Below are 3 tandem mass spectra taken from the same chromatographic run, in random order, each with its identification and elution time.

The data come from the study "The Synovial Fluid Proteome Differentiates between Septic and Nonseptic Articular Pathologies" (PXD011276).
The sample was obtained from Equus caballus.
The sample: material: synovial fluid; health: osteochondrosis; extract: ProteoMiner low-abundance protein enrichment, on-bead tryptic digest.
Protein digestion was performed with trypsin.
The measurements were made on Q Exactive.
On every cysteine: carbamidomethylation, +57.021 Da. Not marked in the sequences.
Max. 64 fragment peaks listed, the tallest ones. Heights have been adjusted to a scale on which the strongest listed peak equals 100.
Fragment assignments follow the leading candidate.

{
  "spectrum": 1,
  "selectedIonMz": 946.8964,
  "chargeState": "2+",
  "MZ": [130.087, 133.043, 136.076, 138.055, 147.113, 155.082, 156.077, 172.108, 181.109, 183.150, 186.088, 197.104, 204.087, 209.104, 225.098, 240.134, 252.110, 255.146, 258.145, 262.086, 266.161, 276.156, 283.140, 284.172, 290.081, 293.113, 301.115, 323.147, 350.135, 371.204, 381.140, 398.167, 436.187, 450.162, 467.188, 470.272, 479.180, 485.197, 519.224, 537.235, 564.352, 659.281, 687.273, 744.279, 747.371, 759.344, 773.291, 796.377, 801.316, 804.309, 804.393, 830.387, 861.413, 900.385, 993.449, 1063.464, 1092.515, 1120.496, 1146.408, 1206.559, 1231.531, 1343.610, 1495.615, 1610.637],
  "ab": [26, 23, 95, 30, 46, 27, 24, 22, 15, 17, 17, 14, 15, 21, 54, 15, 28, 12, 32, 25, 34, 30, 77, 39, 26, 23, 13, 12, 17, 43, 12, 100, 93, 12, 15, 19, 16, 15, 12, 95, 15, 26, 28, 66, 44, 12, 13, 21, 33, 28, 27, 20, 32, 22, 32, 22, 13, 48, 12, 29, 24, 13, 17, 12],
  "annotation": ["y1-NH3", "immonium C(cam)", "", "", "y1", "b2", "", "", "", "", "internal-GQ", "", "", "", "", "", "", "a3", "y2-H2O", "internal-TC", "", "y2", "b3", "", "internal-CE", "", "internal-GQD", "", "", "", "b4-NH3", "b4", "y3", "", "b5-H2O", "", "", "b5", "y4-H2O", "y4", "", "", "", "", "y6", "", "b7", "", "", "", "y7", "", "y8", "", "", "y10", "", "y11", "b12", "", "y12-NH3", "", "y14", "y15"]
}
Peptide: PGQDSCQGDSGGPLTCEK (0.99)
RT: 23.5 min

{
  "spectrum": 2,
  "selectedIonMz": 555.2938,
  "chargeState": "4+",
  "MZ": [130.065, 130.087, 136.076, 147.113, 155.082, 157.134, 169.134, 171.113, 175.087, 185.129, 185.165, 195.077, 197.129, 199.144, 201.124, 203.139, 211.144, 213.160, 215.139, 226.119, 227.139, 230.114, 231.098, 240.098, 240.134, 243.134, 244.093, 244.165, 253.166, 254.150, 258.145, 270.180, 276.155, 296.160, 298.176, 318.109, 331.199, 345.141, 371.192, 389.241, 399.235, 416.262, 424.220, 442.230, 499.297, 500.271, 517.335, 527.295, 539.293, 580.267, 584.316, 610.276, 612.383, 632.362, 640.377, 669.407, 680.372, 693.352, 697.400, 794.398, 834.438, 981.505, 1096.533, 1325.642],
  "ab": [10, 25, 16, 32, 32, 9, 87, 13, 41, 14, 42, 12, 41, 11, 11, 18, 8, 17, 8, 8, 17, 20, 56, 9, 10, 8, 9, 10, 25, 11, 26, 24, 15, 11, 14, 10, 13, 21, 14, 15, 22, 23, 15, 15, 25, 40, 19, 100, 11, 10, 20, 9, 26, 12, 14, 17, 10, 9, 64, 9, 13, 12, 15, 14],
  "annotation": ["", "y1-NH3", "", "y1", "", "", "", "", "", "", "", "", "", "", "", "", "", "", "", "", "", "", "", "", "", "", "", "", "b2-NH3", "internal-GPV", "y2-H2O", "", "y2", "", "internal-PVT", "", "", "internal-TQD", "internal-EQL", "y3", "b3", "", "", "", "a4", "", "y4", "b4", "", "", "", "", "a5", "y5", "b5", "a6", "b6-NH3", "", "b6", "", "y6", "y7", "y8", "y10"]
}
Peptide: LREQLGPVTQDFW[+15.9949]DKLEK (0.90)
RT: 45.8 min

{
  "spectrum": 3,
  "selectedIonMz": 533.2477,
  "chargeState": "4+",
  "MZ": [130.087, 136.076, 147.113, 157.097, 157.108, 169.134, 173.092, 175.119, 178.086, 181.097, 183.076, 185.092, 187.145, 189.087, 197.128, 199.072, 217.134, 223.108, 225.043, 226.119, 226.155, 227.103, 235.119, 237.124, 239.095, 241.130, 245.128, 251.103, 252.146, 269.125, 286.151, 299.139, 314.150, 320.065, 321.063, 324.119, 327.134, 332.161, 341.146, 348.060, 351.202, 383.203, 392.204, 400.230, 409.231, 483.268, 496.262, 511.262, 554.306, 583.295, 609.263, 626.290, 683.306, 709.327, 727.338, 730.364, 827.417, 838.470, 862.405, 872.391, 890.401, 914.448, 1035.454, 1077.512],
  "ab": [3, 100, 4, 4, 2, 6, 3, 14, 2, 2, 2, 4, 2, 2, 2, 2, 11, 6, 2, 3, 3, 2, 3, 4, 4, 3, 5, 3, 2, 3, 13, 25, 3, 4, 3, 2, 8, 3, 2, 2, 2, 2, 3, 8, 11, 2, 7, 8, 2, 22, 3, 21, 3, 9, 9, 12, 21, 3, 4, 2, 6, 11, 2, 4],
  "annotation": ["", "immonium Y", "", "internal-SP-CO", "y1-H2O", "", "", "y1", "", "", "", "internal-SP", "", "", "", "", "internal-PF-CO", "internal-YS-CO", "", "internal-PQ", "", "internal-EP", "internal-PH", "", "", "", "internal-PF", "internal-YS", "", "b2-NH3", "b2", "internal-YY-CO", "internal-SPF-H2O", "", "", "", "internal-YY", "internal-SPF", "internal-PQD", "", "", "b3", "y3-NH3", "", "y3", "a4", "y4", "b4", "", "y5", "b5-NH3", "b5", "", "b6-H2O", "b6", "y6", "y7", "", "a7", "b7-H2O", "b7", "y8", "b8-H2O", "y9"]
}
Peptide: REPQDTYYYSPFSSPHR (0.99)
RT: 33.4 min